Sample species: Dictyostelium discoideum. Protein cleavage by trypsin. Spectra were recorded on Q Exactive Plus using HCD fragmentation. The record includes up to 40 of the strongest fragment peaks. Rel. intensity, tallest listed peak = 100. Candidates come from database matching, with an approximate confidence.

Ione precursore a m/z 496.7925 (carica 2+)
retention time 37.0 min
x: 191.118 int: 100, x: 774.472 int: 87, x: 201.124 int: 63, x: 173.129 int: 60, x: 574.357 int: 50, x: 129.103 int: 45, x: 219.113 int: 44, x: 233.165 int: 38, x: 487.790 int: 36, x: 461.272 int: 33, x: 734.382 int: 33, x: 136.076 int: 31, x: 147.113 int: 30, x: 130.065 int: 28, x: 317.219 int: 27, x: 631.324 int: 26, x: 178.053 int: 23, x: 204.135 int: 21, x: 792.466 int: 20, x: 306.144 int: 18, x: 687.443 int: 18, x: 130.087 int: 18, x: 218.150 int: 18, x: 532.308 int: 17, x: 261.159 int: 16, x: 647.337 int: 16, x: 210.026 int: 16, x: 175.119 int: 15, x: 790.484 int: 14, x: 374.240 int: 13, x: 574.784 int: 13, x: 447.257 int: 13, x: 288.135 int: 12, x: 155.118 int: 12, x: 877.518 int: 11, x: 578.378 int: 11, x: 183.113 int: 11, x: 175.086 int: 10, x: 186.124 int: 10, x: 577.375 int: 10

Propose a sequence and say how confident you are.
AFSILSGVAK
Estimated probability: 99%

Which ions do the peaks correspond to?
191.118 -> a2+, 774.472 -> y8+, 201.124 -> y2-NH3+, 574.357 -> y6+, 129.103 -> y1-H2O+, 219.113 -> b2+, 487.790 -> precursor-H2O++, 461.272 -> y5+, 147.113 -> y1+, 317.219 -> y3+, 306.144 -> b3+, 687.443 -> y7+, 130.087 -> y1-NH3+, 218.150 -> y2+, 532.308 -> b5+, 374.240 -> y4+, 288.135 -> b3-H2O+

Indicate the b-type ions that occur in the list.
b2, b3 and b5.

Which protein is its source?
Putative uncharacterized protein DDB_G0281733 (DDB_G0281733, Q54TI3), residues 138 to 147.